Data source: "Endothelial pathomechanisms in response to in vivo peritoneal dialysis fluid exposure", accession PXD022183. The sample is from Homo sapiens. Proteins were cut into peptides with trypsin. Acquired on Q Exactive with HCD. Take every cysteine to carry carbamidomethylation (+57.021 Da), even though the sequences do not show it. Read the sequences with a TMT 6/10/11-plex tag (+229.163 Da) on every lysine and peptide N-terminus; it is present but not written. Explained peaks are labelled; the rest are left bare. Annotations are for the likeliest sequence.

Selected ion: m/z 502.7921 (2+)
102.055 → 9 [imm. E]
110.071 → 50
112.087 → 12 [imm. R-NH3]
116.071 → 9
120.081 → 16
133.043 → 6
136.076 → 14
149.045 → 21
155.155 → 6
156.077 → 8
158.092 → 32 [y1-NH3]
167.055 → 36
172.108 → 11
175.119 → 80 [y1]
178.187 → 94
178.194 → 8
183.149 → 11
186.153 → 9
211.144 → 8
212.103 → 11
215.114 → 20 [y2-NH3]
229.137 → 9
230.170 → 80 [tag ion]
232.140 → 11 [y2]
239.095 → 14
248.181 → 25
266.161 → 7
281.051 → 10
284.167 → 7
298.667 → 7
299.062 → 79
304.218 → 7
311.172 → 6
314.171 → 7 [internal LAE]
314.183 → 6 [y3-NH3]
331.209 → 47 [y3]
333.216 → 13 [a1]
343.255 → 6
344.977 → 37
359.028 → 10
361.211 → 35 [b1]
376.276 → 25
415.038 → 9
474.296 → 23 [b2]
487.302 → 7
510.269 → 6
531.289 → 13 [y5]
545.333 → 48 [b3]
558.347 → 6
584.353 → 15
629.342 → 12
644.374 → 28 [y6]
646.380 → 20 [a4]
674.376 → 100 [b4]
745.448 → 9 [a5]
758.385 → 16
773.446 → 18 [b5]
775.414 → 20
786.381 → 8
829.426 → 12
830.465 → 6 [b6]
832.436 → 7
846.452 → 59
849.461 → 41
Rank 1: MLAEVGR (confidence 99%)
Modifications: only the fixed ones | Elemental formula: C40[13C]4H78N11[15N]O12S | Theoretical neutral mass: 1003.5687 Da | Error: +0.9 ppm | Share of listed intensity explained: 44% | Neutral mass: 1003.570 Da | Residues the ladder does not order: none